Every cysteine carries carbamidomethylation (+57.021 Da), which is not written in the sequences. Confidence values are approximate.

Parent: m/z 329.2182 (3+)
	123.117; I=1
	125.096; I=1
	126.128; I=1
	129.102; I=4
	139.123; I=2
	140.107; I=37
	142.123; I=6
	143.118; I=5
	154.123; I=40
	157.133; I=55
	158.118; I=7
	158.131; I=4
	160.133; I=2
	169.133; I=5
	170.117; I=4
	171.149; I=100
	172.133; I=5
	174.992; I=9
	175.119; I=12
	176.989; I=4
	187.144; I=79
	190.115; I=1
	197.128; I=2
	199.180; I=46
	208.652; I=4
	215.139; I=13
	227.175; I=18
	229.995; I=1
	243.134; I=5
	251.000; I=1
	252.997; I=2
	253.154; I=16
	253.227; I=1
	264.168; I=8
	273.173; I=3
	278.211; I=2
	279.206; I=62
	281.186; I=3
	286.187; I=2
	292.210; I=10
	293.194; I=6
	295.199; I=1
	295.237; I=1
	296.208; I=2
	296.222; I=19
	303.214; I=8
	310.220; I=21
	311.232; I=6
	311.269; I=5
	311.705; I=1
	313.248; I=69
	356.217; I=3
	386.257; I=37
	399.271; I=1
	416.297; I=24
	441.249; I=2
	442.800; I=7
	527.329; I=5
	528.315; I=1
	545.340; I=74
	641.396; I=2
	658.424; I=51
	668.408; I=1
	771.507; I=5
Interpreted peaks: 129.10 y1-H2O; 187.14 a2; 197.13 b2-H2O; 208.65 y3^2+; 215.14 b2; 264.17 y4-H2O^2+; 273.17 y4^2+; 286.19 y2-NH3; 303.21 y2; 356.22 int LLE; 386.26 y6^2+; 399.27 y3-NH3; 416.30 y3; 442.80 y7^2+; 527.33 y4-H2O; 528.32 y4-NH3; 545.34 y4; 641.40 y5-NH3; 658.42 y5; 771.51 y6
Plausible peptides:
1) TILLELRK (very strong)
Precursor mass error: -0.4 ppm
Share of listed intensity explained: 36%
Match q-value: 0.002
Taxon: Candida albicans
Order not shown by the fragments: R7-K8

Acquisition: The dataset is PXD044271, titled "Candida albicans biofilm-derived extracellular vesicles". This one is from Candida albicans. Proteomic identification of proteins carried by extracellular vesicles isolated from 48-h biofilms of Candida albicans, used to study the vesicles' roles in caspofungin tolerance, biofilm detachment and proteolytic activity. The deposited run covers vesicles from strain SC5314. Sample details: strain: SC5314; material: biofilm-derived extracellular vesicles; medium: RPMI 1640 with HEPES; time: 48 h biofilm growth. The proteins underwent trypsin digestion. Analysis was carried out on Q Exactive HF.